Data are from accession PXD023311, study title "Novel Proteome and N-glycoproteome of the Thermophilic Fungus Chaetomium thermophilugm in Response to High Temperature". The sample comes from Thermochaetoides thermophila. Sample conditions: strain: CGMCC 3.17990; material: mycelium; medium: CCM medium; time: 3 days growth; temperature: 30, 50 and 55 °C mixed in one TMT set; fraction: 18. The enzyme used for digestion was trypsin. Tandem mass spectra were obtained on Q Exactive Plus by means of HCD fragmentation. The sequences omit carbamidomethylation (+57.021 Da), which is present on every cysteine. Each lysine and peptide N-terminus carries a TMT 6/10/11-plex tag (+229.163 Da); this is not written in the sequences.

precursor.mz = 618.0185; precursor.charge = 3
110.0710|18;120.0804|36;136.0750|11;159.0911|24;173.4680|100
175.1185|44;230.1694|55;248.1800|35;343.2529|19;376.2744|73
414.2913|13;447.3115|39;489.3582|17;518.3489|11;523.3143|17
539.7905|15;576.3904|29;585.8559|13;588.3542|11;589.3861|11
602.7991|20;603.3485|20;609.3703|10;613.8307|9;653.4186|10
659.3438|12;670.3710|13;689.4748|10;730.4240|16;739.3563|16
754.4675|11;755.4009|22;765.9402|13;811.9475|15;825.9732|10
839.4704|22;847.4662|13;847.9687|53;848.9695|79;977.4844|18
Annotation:
175.1185 → y1 +R
755.4009 → y14 2+
343.2529 → b1 +I
414.2913 → b2 +A
653.4186 → b5 +PAA
754.4675 → b6 +T
120.0804 → imm. F
230.1694 → tag ion
Match: IAPAATLQEILSAFR + a sodium ion in place of a proton (+21.982 Da) (site open) [0.35]